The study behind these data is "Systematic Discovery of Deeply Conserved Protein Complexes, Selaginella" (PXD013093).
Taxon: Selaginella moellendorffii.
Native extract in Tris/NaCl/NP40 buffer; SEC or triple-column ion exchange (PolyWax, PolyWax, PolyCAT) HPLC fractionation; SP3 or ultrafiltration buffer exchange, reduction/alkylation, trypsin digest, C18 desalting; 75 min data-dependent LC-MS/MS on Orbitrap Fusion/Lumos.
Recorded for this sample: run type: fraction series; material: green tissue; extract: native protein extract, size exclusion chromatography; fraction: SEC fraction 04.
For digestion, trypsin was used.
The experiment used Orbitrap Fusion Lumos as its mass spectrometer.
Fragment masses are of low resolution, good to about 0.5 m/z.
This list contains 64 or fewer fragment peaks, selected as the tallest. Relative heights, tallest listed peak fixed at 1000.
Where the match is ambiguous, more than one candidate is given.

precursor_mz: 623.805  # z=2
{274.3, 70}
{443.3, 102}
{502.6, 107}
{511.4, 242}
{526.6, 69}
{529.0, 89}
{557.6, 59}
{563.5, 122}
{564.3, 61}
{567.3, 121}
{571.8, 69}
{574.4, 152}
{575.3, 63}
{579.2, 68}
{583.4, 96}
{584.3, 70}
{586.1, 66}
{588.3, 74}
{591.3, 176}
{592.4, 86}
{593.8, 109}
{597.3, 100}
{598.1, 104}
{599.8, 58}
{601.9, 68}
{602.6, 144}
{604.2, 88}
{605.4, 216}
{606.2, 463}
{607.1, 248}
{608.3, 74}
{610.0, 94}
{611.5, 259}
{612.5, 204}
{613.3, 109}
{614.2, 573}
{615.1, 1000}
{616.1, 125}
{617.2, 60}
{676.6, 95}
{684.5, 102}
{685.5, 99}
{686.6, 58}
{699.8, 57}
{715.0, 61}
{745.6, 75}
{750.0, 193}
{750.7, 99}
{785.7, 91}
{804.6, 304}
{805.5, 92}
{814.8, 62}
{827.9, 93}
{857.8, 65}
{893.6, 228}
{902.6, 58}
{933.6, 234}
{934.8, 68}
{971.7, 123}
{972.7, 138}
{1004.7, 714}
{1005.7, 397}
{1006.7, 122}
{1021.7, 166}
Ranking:
1. NQAEGALTEASR (confident, 98%)
Theoretical neutral mass: 1245.5949 Da | Matched intensity: 33% | Bonds covered: 5 of 11 | Measured neutral mass: 1245.595 Da | Stretches of unproven order: N1-Q2, G5-A6, T8-R12
Explained peaks: b4 = 443.3 | y5 = 563.5 | y5+i = 564.3 | precursor-H2O^2 = 615.1 | y6 = 676.6 | b7 = 684.5 | y8 = 804.6 | y8+i = 805.5 | y9 = 933.6 | y9+i = 934.8 | y10 = 1004.7 | y10+i = 1005.7